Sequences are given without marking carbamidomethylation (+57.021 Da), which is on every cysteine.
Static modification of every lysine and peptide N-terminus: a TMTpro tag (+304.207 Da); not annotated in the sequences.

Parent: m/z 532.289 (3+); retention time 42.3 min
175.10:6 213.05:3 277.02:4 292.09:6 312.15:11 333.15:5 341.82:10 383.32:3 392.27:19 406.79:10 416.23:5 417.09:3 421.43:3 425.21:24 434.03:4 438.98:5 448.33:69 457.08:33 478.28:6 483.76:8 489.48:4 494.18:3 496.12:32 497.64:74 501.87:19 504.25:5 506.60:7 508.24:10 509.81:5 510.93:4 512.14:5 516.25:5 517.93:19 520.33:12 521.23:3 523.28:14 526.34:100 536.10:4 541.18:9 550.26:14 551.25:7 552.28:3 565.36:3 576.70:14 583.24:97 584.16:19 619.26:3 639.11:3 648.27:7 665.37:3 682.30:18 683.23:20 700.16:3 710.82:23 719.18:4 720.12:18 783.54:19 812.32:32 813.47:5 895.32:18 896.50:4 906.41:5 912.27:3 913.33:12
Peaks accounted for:
  175.10 y1
  312.15 y2
  425.21 y3
  213.05 y3^2+
  496.12 y4
  583.24 y5
  292.09 y5^2+
  682.30 y6
  341.82 y6^2+
  392.27 y7^2+
  683.23 b4
  812.32 b5
  406.79 b5^2+
  913.33 b6
  550.26 b8^2+
  710.82 b11^2+
  448.33 b6-H2O^2+
  497.64 b7-H2O^2+
  541.18 b8-H2O^2+
  576.70 b9-H2O^2+
  508.24 a3
  457.08 b6^2+ or y8^2+
  895.32 b6-H2O or y8-NH3
  526.34 parent-H2O^3+
  584.16 y5 13C
  813.47 b5 13C
ID: GSSFQ(deam)TVSALHR
Conf.: confident, 99%
Mods: deamidation on Q5
Calculated mass: 1593.8436 Da
Intensity explained: 74%
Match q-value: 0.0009
Observed mass: 1593.845 Da
Stretches of unproven order: G1-F4

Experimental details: This one is from Homo sapiens. The protein sample was treated with trypsin for digestion. Acquisition: CID on Orbitrap Fusion Lumos. Fragment m/z values are accurate only to about 0.5.